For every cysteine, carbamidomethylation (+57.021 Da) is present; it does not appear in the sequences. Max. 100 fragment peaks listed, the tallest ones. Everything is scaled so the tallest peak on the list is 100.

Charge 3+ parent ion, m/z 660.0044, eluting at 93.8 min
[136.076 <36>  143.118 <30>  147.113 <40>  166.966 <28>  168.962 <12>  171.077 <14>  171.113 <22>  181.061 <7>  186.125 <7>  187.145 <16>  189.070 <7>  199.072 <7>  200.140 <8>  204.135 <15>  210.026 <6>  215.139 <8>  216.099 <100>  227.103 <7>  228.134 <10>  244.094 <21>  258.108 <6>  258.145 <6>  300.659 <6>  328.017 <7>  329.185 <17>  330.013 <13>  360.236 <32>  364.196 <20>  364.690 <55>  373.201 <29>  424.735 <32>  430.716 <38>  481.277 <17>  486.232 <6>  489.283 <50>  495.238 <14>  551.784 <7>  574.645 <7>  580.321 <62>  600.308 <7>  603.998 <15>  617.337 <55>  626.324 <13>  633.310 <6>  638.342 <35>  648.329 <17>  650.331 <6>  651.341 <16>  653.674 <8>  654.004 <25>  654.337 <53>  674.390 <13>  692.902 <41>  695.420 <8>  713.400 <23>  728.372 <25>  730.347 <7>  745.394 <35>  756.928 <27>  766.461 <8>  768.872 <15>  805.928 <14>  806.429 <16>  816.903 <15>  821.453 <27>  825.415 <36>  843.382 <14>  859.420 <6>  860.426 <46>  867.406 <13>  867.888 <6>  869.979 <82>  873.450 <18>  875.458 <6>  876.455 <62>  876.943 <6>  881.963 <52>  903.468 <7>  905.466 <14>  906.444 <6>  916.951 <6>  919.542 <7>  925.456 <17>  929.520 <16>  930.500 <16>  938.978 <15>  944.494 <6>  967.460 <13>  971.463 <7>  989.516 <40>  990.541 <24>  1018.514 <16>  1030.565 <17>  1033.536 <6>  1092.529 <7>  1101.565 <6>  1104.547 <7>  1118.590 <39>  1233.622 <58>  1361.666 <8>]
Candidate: TNIIRDYLEDQQEGRK
Match probability: 99%
Lower-ranked matches: none
Formula: C83H136N26O30; Monoisotopic mass: 1976.9916 Da; Precursor error: -0.1 ppm; Backbone bonds with an ion: 13 of 15; Precursor neutral mass: 1976.991 Da
Ion assignments:
ion	m/z
b2	216.10
b7	876.46
b10	1233.62
y6-NH3^2	364.69
y5	617.34
prec-NH3^3	654.34
y14^2	881.96
y4	489.28
y7	860.43
y1	147.11
b9	1118.59
y7^2	430.72
y13^2	825.42
imm Y	136.08
y6	745.39
y3	360.24
y6^2	373.20
y6-NH3	728.37
prec-H2O^3	654.00
b6	713.40
int DQ	244.09
y6-H2O^2	364.20
y14-NH3^2	873.45
b3	329.19
y12^2	768.87
y15^2	938.98
y13-NH3^2	816.90
y7-NH3	843.38
y8^2	495.24
y15^3	626.32
int NI	228.13
int NI-CO	200.14
b11	1361.67
y8-H2O	971.46
b2-NH3	199.07
y5-NH3	600.31
y9^2	551.78
b7-NH3	859.42
b9-NH3	1101.57
y5-NH3^2	300.66
y8-H2O^2	486.23
y10^2	633.31
int QE	258.11

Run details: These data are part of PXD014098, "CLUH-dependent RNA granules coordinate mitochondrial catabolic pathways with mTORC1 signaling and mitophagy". Sample organism: Mus musculus. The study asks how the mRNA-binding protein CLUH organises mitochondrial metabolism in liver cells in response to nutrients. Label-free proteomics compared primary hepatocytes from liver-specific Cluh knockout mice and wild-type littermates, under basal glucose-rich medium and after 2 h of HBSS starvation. The protease here was trypsin. Acquisition details: instrument Q Exactive, fragmentation HCD.